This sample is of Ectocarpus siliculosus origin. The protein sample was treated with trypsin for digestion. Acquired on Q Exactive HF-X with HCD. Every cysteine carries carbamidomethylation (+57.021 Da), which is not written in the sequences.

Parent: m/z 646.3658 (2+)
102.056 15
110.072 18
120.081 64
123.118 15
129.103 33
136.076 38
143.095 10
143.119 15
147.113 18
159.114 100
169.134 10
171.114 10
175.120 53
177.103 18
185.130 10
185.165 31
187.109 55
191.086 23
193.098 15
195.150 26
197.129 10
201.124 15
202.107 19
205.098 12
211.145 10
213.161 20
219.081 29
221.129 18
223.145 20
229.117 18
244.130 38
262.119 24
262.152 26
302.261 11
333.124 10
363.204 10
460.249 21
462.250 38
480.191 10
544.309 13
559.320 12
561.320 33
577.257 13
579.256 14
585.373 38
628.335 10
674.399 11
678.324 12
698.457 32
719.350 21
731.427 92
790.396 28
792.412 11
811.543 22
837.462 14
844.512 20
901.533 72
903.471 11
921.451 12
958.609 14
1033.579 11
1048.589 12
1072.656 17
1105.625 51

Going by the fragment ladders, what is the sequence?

Neutral precursor mass: 1290.717 Da, from m/z 646.3658 at charge 2+.

The y series goes from the C-terminus, and its starting value is water plus a proton (19.018):
y1 175.120: +156.102 = R
y ion 462.250: +287.130 = tentatively M + R, or T + W, order unknown
y ion 561.320: +99.070 = V
y ion 674.399: +113.079 = L/I
y ion 731.427: +57.028 = G
y ion 844.512: +113.085 = L/I
y ion 901.533: +57.021 = G
y ion 1105.625: +204.092 = tentatively F + G, order unknown
Step from the last y ion to MH+: 186.10 = tentatively S + V, order unknown

We read the b series from the N-terminus, starting from a proton (1.007):
b2 187.109: +186.102 = tentatively S + V, order unknown
b3 244.130: +57.021 = G

From b 244.130, y 901.533 and the neutral mass: 147.07 = F

These singly charged ions give only part of the sequence: [186.102]GFGLGLV[287.130]R. Each L may be isoleucine.

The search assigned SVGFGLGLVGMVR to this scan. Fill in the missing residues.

186.102: SV, 186.100 by calculation
287.130: GMV, 287.130 by calculation
Total: 1290.712 Da calculated, 1290.717 Da from the precursor.

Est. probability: 0.99
Identified fragments: 120.081 [imm F], 143.119 [GL-CO internal], 159.114 [a2+], 171.114 [GL internal], 175.120 [y1+], 177.103 [GF-CO internal], 185.165 [LV-CO internal], 187.109 [b2+], 205.098 [GF internal], 213.161 [LV internal], 244.130 [b3+], 262.119 [GFG internal], 462.250 [y4+], 561.320 [y5+], 674.399 [y6+], 731.427 [y7+], 844.512 [y8+], 901.533 [y9+], 1105.625 [y11+]